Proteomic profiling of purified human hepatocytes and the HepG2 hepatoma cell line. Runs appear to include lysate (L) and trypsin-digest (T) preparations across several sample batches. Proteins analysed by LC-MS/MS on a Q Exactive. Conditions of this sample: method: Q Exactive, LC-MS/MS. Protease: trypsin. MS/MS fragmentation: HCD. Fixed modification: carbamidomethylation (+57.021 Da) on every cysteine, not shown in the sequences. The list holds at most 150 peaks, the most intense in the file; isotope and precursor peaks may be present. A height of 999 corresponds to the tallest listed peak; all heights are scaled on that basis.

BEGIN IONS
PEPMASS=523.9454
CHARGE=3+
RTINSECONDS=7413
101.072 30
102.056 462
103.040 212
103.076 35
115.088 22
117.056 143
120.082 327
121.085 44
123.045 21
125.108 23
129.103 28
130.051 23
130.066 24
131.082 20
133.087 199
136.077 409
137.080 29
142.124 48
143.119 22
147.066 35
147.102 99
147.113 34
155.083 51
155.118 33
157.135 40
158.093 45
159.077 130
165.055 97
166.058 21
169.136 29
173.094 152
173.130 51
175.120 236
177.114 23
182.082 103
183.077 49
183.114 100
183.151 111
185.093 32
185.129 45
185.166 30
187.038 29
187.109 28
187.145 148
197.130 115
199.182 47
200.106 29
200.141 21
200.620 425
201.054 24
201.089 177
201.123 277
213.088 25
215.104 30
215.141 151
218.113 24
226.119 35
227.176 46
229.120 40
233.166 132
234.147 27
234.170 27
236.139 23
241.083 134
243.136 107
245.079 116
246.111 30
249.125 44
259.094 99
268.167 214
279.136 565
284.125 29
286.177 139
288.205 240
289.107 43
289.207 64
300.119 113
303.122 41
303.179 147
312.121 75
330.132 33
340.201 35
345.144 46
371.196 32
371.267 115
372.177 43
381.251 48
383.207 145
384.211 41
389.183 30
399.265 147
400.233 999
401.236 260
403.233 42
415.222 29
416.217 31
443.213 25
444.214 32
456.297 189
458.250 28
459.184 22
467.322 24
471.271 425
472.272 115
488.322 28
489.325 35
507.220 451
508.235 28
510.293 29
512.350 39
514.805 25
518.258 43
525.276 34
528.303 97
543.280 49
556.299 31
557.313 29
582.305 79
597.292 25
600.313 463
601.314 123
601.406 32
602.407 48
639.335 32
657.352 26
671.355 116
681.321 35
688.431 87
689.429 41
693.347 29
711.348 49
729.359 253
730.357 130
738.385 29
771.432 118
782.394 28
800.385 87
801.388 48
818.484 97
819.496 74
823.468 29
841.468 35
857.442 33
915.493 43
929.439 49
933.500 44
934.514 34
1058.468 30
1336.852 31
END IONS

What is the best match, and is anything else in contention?
LTAIIEEAEEAPGAR
Confidence: firm
Could also be: none close

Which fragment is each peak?
mz,ion
175.120,y1
303.179,y3
400.233,y4
200.620,y4(2+)
471.271,y5
236.139,y5(2+)
600.313,y6
729.359,y7
929.439,y9
215.141,b2
286.177,b3
399.265,b4
512.350,b5
841.468,b8
158.093,y1-17
383.207,y4-17
582.305,y6-18
711.348,y7-18
197.130,b2-18
268.167,b3-18
381.251,b4-18
823.468,b8-18
187.145,a2
371.267,a4
226.119,internal-APG
312.121,internal-EEA-18
330.132,internal-EEA
372.177,internal-IEE
443.213,internal-IEEA
102.056,imm. E
384.211,y4-17 M+1
401.236,y4 M+1
472.272,y5 M+1
601.314,y6 M+1
730.357,y7 M+1